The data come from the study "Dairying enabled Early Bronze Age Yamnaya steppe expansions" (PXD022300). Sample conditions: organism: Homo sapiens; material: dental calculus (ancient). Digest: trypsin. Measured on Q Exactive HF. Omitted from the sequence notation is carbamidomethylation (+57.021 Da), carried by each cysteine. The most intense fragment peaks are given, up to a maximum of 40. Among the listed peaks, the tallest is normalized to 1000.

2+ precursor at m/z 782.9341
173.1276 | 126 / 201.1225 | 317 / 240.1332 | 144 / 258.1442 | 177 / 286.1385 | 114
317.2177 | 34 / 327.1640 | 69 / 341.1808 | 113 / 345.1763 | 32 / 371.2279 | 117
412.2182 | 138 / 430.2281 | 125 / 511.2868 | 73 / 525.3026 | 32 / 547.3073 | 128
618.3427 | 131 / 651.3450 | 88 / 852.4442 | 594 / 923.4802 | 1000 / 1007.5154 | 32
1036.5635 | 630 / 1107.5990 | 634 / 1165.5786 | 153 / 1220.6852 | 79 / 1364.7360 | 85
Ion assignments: y9 = 923.4802; y11 = 1107.5990; y10 = 1036.5635; y8 = 852.4442; b2 = 201.1225; b3 = 258.1442; b3-H2O = 240.1332; y6 = 618.3427; y5 = 547.3073; a2 = 173.1276; y14 = 1364.7360; y12 = 1220.6852; b6-H2O = 511.2868; b4-H2O = 327.1640; y3 = 317.2177; b4 = 345.1763
Sequence: VTGSLALAAYATEVAK [0.99]
Modifications: none; Molecular formula: C70H117N17O23; Bonds covered: 10 of 15; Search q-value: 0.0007; Stretches of unproven order: V1-T2, A9-Y10, T12-E13, V14-K16